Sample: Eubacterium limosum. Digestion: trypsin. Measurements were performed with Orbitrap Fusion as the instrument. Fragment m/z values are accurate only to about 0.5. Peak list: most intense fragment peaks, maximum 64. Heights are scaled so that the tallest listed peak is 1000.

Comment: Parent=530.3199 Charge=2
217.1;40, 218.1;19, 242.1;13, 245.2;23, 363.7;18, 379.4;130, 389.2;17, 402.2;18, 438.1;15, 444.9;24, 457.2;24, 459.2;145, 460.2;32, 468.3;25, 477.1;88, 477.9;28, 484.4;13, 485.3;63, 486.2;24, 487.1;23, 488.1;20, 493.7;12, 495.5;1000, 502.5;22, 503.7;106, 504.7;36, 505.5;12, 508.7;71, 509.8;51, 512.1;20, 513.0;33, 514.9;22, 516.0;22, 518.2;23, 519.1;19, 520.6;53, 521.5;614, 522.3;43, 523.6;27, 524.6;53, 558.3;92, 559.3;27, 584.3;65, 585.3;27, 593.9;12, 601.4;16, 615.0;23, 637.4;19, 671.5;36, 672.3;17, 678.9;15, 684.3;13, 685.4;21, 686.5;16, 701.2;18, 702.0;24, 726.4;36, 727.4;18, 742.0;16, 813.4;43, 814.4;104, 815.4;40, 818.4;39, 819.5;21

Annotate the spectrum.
{"y5": 459.2, "y5 M+1": 460.2, "b4-NH3": 485.3, "b4-NH3 M+1": 486.2, "parent-H2O²⁺": 521.5, "y6": 558.3, "y6 M+1": 559.3, "b5-NH3": 584.3, "b5-NH3 M+1": 585.3, "y7": 671.5, "y7 M+1": 672.3, "y8": 818.4, "y8 M+1": 819.5}

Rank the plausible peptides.
QLFIVGGAVR, high

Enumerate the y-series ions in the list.
y5, y6, y7 and y8.

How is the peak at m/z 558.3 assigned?
Assignment for m/z 558.3: y6, i.e. the last 6 residues (VGGAVR), charge 1+.

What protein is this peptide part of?
CCA tRNA nucleotidyltransferase (PTZ04_16115, A0ABT5US50), residues 18 to 27; number of other genes with the same peptide: 2.